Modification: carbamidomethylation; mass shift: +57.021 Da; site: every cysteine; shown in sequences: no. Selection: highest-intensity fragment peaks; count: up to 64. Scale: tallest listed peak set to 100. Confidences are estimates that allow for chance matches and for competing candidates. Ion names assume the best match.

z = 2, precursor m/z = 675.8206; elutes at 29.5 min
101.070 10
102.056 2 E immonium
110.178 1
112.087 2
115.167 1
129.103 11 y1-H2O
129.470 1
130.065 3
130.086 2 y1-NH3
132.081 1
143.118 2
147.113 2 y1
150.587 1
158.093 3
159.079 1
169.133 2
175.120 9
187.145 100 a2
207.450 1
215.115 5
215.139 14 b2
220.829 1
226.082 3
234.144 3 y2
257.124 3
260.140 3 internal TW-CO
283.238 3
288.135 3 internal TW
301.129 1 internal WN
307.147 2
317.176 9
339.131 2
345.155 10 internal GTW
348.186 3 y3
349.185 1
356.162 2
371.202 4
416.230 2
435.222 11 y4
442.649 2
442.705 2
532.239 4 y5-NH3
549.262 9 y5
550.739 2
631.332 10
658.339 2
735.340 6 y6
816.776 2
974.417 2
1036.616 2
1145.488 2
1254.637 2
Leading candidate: TIENGTWNSNSK
ID confidence: confident
Next best: none in contention
Molecular formula: C56H87N17O22
Error: +4.1 ppm
Matched intensity: 64%
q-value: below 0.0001

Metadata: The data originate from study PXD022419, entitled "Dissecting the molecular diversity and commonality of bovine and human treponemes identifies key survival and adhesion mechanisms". Sample details: material: cell pellet. Protease: trypsin. Instrument for these spectra: Q Exactive.